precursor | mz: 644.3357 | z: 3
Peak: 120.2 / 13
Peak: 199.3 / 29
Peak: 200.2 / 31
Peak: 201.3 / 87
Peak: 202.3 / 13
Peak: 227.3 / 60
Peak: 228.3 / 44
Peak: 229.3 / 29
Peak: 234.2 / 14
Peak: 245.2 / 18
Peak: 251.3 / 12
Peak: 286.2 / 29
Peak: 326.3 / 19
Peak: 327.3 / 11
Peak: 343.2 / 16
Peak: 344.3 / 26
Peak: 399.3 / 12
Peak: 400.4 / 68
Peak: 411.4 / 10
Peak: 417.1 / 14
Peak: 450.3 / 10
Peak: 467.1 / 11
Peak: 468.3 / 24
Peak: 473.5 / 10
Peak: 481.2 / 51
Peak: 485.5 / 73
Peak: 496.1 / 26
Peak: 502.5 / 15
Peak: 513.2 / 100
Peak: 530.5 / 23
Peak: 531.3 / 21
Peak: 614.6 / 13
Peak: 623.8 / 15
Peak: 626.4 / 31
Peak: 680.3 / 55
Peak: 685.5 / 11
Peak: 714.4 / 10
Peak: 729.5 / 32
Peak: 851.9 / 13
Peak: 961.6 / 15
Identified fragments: 234.2: y2 +SK, 623.8: y11²⁺, 680.3: y12²⁺ +L, 729.5: y13²⁺ +V, 851.9: y15²⁺ +DE, 344.3: b3 +DLD, 685.5: b6 +EVL, 614.6: y11-H2O²⁺, 326.3: b3-H2O, 201.3: a2, 120.2: imm(F)
Proposed peptides:
1. DLDEVLQTHSVFVNVSK via the M+1 peak: very low, 15%
2. DLDEVLQTHSVFVN[Deamidated]VSK: very low, 10%
Neutral mass: 1929.985 Da (M+1 peak)

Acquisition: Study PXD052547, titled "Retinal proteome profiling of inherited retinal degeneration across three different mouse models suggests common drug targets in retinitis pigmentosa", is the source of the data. Species sampled: Mus musculus. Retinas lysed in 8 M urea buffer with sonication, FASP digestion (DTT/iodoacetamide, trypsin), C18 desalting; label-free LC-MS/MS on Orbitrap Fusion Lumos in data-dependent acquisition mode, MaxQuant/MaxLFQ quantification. Recorded for this sample: material: retina; genotype: RhoP23H/WT heterozygous; health: retinitis pigmentosa model (autosomal dominant). The enzyme used for digestion was trypsin. The instrument in this experiment was Orbitrap Fusion Lumos; ions were fragmented by HCD. Fragment tolerance: 0.5 m/z.